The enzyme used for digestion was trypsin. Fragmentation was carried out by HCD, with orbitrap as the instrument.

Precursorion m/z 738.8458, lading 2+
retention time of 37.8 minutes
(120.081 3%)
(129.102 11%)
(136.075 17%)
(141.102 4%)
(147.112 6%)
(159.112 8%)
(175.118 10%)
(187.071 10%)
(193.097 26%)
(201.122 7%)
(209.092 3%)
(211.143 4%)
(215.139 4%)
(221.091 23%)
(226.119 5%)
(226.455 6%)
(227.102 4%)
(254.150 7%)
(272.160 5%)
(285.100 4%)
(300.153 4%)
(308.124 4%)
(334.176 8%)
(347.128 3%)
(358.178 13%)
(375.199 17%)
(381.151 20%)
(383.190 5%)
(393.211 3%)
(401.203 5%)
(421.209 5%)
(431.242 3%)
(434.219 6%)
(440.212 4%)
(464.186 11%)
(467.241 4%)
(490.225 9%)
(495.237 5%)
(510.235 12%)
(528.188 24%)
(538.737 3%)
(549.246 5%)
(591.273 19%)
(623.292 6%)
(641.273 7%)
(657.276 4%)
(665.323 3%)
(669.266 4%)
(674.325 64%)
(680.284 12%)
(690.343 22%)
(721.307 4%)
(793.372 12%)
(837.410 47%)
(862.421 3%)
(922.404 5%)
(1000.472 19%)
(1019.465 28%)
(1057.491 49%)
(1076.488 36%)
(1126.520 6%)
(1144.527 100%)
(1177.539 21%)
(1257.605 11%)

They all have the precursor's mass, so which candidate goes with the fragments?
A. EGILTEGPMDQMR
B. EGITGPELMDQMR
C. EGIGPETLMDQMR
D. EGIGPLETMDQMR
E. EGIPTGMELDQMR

Answer: B (EGITGPELMDQMR). Totals of matched b and y ions: 8 for A, 15 for B, 9 for C, 8 for D and 9 for E.

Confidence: secure, 99%
Assignments:
y1 175.118
b2 187.071
a3 272.160
b3 300.153
b4-H2O 383.190
b4 401.203
y3 434.219
b5-H2O 440.212
y8^2+ 510.235
y9^2+ 538.737
y4 549.246
y12-H2O^2+ 665.323
y12^2+ 674.325
y5 680.284
y6 793.372
y7 922.404
y8 1019.465
y9 1076.488
y10 1177.539
Likely co-fragmented peptide: GYISGYFVTDAER/2 at m/z 739.35, with b2 221.091, b3 334.176, y3 375.199, b4 421.209, y4 490.225, y5 591.273, y6 690.343, y7 837.410, y8 1000.472, y9 1057.491, y10 1144.527, y11 1257.605